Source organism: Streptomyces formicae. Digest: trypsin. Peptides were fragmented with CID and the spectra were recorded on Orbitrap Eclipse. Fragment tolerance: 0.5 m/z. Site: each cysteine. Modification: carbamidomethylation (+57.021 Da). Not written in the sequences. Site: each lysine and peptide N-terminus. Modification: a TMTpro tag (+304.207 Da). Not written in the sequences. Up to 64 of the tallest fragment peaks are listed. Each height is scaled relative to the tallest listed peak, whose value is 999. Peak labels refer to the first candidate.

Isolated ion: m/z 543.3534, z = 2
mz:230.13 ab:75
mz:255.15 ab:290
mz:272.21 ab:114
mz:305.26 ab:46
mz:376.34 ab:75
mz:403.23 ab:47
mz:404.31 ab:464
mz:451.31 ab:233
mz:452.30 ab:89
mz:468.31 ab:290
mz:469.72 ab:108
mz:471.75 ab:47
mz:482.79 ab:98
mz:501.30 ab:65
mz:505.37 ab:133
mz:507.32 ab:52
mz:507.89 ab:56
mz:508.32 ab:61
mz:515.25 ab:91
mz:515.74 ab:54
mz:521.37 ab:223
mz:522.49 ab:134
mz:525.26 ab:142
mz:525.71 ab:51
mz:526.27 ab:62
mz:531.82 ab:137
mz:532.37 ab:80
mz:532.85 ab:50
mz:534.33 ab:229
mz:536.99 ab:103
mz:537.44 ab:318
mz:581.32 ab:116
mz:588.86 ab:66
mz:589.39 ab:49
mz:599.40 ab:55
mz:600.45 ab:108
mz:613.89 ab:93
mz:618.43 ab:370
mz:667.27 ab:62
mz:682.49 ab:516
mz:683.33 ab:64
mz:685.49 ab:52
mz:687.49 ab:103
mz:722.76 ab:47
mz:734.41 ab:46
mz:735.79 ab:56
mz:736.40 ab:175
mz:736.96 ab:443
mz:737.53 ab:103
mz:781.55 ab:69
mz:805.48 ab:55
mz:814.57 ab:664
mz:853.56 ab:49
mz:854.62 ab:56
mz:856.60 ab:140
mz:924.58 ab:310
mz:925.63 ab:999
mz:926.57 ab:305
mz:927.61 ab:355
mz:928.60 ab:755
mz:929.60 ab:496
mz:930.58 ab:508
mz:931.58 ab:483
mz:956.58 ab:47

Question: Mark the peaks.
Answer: 272.21 (y2 +PR), 468.31 (y4 +PV), 581.32 (y5 +I), 682.49 (y6 +T), 404.31 (b1 +V), 505.37 (b2 +T), 618.43 (b3 +I), 814.57 (b5 +PV), 255.15 (y2-NH3), 451.31 (y4-NH3), 600.45 (b3-H2O), 376.34 (a1), 687.49 (a4), 534.33 (parent-H2O^2+), 452.30 (y4-NH3 isotope), 683.33 (y6 isotope)

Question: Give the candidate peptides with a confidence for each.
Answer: VTIPVPR (fairly high, 90%)

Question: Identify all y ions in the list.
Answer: y2, y4, y5 and y6.

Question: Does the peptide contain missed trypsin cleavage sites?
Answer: No site was missed.